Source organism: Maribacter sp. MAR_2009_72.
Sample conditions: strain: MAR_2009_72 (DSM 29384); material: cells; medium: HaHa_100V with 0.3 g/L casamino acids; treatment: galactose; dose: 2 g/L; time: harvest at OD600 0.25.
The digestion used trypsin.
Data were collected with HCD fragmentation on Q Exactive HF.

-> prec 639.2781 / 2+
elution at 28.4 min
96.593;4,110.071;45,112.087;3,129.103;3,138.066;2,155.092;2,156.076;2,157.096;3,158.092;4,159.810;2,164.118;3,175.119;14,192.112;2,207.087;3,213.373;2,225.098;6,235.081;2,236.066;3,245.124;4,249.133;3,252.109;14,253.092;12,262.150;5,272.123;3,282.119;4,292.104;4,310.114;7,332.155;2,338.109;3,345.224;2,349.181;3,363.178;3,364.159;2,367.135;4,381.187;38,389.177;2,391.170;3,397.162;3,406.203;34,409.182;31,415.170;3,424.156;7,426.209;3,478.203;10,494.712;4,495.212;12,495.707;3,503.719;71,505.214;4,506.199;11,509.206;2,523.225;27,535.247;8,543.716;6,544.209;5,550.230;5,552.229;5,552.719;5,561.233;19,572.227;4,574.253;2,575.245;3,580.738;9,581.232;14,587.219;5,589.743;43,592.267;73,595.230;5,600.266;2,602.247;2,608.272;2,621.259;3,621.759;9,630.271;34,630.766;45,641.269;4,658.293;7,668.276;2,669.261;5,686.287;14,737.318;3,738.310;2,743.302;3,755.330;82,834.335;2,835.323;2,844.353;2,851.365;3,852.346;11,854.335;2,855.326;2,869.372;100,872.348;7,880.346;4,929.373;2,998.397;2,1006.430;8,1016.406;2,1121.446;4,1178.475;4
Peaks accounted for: y1 +R 175.119, y2 +S 262.150, y3 +S 349.181, y4 +G 406.203, y5 +E 535.247, y6 +G 592.267, y7 +Y 755.330, y8 +N 869.372, y9 +H 1006.430, y9 2+ 503.719, y10 2+ +D 561.233, y11 +G 1178.475, y11 2+ 589.743, b2 +VG 157.096, b3 +D 272.123, b4 +H 409.182, b5 +N 523.225, b6 +Y 686.287, b7 +G 743.302, b8 +E 872.348, b9 +G 929.373, b10 +S 1016.406, y1-NH3 158.092, y2-NH3 245.124, y3-NH3 332.155, y4-NH3 389.177, y6-H2O 574.253, y6-NH3 575.245, y7-H2O 737.318, y7-NH3 738.310, y8-H2O 851.365, y8-NH3 852.346, y9-H2O 2+ 494.712, y10-NH3 2+ 552.719, y11-H2O 2+ 580.738, y11-NH3 2+ 581.232, b4-H2O 391.170, b5-H2O 505.214, b5-NH3 506.199, b6-H2O 668.276, b6-NH3 669.261, b8-H2O 854.335, b8-NH3 855.326, b10-H2O 998.397, a2 129.103, a4 381.187, a6 658.293, a8 844.353, p-H2O 2+ 630.271, p-NH3 2+ 630.766, internal DH-CO 225.098, internal HN 252.109, internal DH 253.092, internal GDH 310.114, internal DHN 367.135, internal HNY 415.170, internal GDHN 424.156, H immonium 110.071, R-NH3 immonium 112.087
Potential peptides:
1. VGDHNYGEGSSR, probability 0.99
Monoisotopic mass: 1276.5432 Da
Precursor error: -1.2 ppm
Matched intensity: 86%
Backbone bonds with an ion: 11 of 11
Specificity: one end was not made by the enzyme